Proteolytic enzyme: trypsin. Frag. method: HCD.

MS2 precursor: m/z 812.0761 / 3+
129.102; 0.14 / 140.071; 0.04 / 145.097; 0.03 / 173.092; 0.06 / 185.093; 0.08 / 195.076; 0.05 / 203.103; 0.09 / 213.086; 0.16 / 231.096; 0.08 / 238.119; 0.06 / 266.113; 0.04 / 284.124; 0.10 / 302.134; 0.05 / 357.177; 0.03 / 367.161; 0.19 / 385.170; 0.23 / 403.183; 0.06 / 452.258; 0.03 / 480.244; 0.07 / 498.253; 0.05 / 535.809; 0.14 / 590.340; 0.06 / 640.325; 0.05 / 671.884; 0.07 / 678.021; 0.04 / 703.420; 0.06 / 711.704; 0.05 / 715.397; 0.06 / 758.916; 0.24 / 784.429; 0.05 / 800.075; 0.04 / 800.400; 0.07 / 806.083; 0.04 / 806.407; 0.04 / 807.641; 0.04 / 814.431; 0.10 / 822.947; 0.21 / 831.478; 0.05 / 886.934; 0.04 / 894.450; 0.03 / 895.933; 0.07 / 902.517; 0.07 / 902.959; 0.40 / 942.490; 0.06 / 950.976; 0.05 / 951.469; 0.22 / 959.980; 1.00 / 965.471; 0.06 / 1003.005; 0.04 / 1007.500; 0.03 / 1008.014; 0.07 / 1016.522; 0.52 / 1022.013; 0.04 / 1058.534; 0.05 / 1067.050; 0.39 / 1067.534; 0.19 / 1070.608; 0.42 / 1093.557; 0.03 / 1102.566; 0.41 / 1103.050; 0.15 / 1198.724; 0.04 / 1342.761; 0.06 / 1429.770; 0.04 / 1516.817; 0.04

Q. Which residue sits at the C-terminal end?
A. K = lysine.

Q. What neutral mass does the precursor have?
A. Subtract 1.00728 from the m/z and multiply the result by 3: 2433.206 Da.

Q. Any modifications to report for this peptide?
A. Yes, specifically carbamidomethylation on C7.

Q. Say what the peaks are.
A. y1-H2O 129.102, int TA-CO 145.097, int TA 173.092, a2 203.103, b2-H2O 213.086, b2 231.096, b3-H2O 284.124, b3 302.134, b4-H2O 385.170, b4 403.183, b5-H2O 498.253, y9++ 535.809, y4 590.340, y12++ 671.884, y5 703.420, y19+++ 711.704, y13++ 715.397, y14++ 758.916, p-H2O+++ 806.083, p-NH3+++ 806.407, y15-NH3++ 814.431, y15++ 822.947, y6 831.478, y16-NH3++ 894.450, y7 902.517, y16++ 902.959, y17-H2O++ 950.976, y17-NH3++ 951.469, y17++ 959.980, y18-H2O++ 1007.500, y18-NH3++ 1008.014, y18++ 1016.522, y19-NH3++ 1058.534, y19++ 1067.050, y9 1070.608, y20-H2O++ 1093.557, y20++ 1102.566, y12 1342.761, y13 1429.770, y14 1516.817

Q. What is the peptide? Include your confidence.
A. ETATLNC(cam)QSSGSKPAAQLTWRK (very strong, 99%)